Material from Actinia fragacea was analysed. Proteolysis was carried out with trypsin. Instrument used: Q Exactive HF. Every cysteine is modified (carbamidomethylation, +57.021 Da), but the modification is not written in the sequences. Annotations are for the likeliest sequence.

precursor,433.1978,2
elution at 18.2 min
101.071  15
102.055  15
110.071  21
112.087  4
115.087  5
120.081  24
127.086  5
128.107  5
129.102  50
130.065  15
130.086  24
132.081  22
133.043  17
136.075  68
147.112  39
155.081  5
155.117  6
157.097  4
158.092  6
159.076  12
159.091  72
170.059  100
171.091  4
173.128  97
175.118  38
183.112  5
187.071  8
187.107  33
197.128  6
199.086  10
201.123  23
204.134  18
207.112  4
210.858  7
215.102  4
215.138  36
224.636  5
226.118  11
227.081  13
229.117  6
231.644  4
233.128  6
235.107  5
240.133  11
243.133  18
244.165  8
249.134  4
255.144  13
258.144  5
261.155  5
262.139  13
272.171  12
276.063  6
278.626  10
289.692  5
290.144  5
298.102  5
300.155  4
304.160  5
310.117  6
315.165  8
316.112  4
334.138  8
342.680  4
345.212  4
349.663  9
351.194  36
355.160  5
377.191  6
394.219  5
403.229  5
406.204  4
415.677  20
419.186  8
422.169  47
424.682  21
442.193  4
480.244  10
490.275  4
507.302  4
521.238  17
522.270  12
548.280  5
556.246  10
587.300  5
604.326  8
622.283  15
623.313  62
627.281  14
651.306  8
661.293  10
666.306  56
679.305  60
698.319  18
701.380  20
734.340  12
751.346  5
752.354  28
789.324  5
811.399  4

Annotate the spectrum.
y1 +K = 147.11, y2 +D = 262.14, y3 +C = 422.17, y4 +V = 521.24, y5 +T = 622.28, y6 +G = 679.31, y1-H2O = 129.10, y1-NH3 = 130.09, y6-H2O = 661.29, parent-NH3++ = 424.68, immonium C(cam) = 133.04, immonium W = 159.09

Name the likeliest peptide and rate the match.
1) WGTVCDK (confidence 99%)

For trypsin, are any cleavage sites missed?
The peptide contains none.

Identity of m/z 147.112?
m/z 147.112 corresponds to y1, i.e. the last residue (K), charge 1+.

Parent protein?
Scavenger receptor cysteine-rich type 1 protein M130-like (LOC116306028, A0A6P8IWY9, Actinia tenebrosa), residues 506 to 512 (other genes whose proteins hold it: 5).

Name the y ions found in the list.
y1, y2, y3, y4, y5 and y6.